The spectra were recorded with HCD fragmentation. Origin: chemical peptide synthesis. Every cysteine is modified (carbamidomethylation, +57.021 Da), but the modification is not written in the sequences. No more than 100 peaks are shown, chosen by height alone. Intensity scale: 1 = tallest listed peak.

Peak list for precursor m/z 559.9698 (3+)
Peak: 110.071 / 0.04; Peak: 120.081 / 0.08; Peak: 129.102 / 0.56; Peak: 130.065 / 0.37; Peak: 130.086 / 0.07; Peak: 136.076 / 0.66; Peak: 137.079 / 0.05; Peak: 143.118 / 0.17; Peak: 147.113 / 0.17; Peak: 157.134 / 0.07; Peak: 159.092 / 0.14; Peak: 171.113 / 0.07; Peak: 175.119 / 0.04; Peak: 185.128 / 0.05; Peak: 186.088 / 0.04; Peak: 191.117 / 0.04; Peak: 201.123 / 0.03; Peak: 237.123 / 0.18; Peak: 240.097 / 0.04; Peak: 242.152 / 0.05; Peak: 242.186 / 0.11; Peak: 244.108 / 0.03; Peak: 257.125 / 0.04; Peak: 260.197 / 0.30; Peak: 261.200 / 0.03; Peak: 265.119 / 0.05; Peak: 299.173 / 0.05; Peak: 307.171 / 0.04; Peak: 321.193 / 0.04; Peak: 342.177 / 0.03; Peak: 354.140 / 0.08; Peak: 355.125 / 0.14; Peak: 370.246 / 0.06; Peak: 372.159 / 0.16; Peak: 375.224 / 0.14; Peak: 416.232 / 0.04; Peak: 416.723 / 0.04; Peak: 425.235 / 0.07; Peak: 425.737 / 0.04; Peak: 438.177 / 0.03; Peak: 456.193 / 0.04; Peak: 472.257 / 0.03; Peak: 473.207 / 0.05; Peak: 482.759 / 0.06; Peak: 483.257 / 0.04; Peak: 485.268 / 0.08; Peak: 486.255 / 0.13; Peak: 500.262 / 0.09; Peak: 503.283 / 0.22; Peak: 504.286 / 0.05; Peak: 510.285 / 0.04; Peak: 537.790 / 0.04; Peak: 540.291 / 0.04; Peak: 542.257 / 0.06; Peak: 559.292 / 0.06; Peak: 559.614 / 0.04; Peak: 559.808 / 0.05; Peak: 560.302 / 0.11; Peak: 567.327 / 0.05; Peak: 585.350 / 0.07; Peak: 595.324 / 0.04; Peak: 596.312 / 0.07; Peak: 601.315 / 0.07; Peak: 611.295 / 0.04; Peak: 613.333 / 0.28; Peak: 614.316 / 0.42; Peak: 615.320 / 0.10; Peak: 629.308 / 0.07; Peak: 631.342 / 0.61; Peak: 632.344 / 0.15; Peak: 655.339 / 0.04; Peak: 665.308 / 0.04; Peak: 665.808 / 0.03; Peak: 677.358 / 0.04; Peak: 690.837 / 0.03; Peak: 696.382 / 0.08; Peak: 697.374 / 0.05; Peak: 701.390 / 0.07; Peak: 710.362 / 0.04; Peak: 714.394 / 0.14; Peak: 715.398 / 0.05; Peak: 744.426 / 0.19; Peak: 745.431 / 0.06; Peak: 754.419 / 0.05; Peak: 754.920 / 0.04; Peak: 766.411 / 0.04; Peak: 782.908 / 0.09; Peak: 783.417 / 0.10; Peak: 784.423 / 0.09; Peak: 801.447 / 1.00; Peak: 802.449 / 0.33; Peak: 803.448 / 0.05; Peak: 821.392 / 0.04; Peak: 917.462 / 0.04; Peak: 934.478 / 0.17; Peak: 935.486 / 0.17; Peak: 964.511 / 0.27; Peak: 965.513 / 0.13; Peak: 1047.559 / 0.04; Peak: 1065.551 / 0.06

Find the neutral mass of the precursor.
Multiplying (m/z − 1.00728) by 3 gives a neutral mass of 1676.888 Da.

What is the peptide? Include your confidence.
IKQGWTYGIQQDLK
Certainty: 99%

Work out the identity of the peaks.
ion	m/z
y1-H2O	129.102
y1-NH3	130.086
imm Y	136.076
imm Y M+1	137.079
int. GI-CO	143.118
y1	147.113
imm W	159.092
int. GI	171.113
int. QG	186.088
int. TY-CO	237.123
int. IQ	242.152
b2	242.186
int. GW	244.108
int. QQ	257.125
y2	260.197
y2 M+1	261.200
int. TY	265.119
int. GIQ	299.173
b3	370.246
y3	375.224
y8²⁺	482.759
y8²⁺ M+1	483.257
y4-H2O	485.268
y4-NH3	486.255
int. KQGW	500.262
y4	503.283
y4 M+1	504.286
y5-H2O	613.333
y5-NH3	614.316
y5-NH3 M+1	615.320
y5	631.342
y5 M+1	632.344
b6-H2O	696.382
b6-NH3	697.374
b6	714.394
b6 M+1	715.398
y6	744.426
y6 M+1	745.431
y13²⁺	782.908
y7	801.447
y7 M+1	802.449
y7 M+2	803.448
b8	934.478
b8 M+1	935.486
y8	964.511
y8 M+1	965.513
b9	1047.559
y9	1065.551

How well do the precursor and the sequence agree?
From the calculated m/z, 559.9701, an error of -0.6 ppm follows.